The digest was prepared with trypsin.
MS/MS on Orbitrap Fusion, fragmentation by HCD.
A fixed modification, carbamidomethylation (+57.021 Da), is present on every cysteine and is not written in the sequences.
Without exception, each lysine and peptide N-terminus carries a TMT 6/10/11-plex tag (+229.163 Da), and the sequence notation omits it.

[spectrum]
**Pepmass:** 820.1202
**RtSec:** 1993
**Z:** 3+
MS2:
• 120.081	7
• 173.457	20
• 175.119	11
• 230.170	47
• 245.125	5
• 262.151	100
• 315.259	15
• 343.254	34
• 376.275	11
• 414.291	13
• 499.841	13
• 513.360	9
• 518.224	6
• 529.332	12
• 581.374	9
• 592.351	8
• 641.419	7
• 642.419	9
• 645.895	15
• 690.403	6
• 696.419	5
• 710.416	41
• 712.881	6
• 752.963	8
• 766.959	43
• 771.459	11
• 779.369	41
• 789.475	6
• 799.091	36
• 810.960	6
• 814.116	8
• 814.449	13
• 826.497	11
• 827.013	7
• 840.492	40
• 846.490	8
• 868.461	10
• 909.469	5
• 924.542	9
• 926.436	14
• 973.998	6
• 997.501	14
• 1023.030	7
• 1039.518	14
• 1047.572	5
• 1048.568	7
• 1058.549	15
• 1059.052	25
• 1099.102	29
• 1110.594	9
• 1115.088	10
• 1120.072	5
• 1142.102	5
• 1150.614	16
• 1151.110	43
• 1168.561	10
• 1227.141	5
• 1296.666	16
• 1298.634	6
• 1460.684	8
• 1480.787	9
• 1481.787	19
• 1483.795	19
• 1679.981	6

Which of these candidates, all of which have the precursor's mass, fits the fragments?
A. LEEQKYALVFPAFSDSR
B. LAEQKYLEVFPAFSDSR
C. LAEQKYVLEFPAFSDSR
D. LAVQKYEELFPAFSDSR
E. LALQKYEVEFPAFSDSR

Which one? D, LAVQKYEELFPAFSDSR. The counts of b and y ions that match are 11 for A, 13 for B, 15 for C, 22 for D and 13 for E.

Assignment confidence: 99%
Peaks accounted for: 120.081: imm(F), 175.119: y1, 230.170: intact tag, 245.125: y2-NH3, 262.151: y2, 315.259: a1, 343.254: b1, 414.291: b2, 499.841: b5 2+, 513.360: b3, 518.224: int. PAFSD, 581.374: b6 2+, 641.419: b4, 645.895: b7 2+, 710.416: b8 2+, 766.959: b9 2+, 779.369: y7, 814.116: p-H2O 3+, 814.449: p-NH3 3+, 840.492: b10 2+, 909.469: y13 2+, 924.542: b12 2+, 926.436: y8, 1023.030: y15 2+, 1039.518: y9, 1058.549: y16 2+, 1059.052: y16 2+ isotope, 1099.102: b15 2+, 1168.561: y10, 1679.981: b10